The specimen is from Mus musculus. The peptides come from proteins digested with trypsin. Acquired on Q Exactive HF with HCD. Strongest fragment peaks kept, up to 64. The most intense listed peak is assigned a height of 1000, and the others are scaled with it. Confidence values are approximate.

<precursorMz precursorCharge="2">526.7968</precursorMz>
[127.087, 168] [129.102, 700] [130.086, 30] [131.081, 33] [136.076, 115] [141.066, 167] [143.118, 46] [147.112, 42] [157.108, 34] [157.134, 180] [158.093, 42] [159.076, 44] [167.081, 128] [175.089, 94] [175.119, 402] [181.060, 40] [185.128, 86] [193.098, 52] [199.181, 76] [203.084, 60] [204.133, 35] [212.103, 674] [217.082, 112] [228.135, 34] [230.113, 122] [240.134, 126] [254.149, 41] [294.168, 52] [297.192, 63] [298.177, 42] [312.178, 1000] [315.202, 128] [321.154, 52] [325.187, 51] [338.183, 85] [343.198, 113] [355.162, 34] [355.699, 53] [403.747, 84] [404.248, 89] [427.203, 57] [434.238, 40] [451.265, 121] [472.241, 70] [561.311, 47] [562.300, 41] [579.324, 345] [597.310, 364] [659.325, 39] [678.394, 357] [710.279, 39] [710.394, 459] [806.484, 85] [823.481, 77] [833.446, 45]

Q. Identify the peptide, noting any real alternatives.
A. GTAILAVDHR (0.99)

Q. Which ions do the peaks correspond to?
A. 175.119: y1 | 312.178: y2 | 427.203: y3 | 597.310: y5 | 710.394: y6 | 355.699: y6++ | 823.481: y7 | 159.076: b2 | 230.113: b3 | 343.198: b4 | 157.108: y1-H2O | 158.093: y1-NH3 | 294.168: y2-H2O | 141.066: b2-H2O | 212.103: b3-H2O | 325.187: b4-H2O | 131.081: a2 | 315.202: a4 | 157.134: AI-CO internal | 185.128: AI internal